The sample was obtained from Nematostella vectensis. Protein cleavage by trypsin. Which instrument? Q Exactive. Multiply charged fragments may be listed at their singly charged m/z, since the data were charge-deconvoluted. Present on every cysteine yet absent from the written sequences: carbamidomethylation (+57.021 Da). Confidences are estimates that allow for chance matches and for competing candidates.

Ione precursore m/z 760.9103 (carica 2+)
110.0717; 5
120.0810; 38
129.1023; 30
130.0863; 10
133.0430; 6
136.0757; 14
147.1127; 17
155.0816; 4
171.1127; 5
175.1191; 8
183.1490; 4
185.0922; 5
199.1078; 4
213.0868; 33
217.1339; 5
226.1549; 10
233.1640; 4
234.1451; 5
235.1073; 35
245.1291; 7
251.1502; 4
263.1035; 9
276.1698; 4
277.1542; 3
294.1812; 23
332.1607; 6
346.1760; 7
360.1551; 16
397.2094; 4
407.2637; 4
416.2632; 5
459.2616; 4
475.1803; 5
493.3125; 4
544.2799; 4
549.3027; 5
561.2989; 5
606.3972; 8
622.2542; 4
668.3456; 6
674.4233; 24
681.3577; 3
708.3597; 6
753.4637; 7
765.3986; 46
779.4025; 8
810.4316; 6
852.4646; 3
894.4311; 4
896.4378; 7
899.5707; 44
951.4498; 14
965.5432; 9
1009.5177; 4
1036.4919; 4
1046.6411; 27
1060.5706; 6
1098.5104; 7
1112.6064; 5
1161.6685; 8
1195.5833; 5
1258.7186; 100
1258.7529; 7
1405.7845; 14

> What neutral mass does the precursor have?
First m/z − 1.00728, then × 2: 1519.806 Da.

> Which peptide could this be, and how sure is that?
DFPDFPKPGIIFK 99%

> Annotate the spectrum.
1258.72 -> y11+ | 899.57 -> y8+ | 120.08 -> imm(F) | 235.11 -> a2+ | 213.09 -> internal-PD | 129.10 -> y1-H2O+ | 1046.64 -> y9+ | 674.42 -> y6+ | 294.18 -> y2+ | 147.11 -> y1+ | 360.16 -> b3+ | 1405.78 -> y12+ | 226.15 -> internal-PK | 130.09 -> y1-NH3+ | 263.10 -> b2+ | 606.40 -> internal-PKPGII | 1161.67 -> y10+ | 245.13 -> internal-FP | 332.16 -> a3+ | 217.13 -> internal-FP-CO | 475.18 -> b4+ | 185.09 -> internal-PD-CO | 171.11 -> internal-GI | 493.31 -> internal-PKPGI | 155.08 -> internal-PG | 276.17 -> y2-H2O+ | 407.26 -> y3+ | 622.25 -> b5+ | 277.15 -> y2-NH3+

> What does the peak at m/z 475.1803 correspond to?
Assignment for m/z 475.1803: b4+, i.e. the first 4 residues (DFPD), charge 1+.

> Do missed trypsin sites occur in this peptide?
It has none.

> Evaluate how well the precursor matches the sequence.
The computed m/z is 760.9110; the error is therefore -1.0 ppm.